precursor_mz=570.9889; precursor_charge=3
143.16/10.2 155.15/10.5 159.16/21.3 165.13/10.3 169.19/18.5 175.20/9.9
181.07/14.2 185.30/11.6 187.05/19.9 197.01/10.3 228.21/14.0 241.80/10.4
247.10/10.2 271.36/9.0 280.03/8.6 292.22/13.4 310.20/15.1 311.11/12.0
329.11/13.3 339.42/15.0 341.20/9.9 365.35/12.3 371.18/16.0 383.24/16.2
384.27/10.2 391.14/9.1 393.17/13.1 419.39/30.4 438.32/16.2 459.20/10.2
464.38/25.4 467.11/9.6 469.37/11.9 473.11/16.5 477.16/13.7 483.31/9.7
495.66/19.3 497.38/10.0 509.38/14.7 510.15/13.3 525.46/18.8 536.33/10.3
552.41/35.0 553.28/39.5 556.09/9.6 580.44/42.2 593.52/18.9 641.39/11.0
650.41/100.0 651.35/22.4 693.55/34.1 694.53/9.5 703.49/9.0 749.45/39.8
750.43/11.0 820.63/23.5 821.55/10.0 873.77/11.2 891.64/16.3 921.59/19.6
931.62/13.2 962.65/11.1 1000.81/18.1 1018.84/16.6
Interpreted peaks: 169.19 is a2, 175.20 is y1, 438.32 is b4, 464.38 is y4, 509.38 is b5, 552.41 is a6, 580.44 is b6, 650.41 is y6, 651.35 is y6 M+1, 693.55 is b7, 694.53 is b7 M+1, 749.45 is y7, 750.43 is y7 M+1, 820.63 is y8, 821.55 is y8 M+1, 891.64 is b9, 921.59 is y9, 962.65 is b10
Candidates, best first: {"PVLQAALPTAVGEAAFR": "99%"}
Theoretical neutral mass: 1709.9465 Da
Precursor error: -0.9 ppm
Matched intensity: 42%
Bonds covered: 10 of 16
Species: Deinococcus radiodurans
Order not shown by the fragments: P1-Q4, G12-E13, A14-F16

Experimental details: The sample under study is from Deinococcus radiodurans R1 = ATCC 13939 = DSM 20539. Experimental condition: strain: R1 (ATCC 13939); material: whole-cell lysate; genotype: wild type; treatment: 8-oxoG-modified RNA bait; medium: TGY; time: harvested at OD600 0.8; extract: RNA affinity pull-down eluate. The sample was digested using trypsin. Fragmentation technique: HCD. The fragment scans are low resolution (about ±0.5 m/z).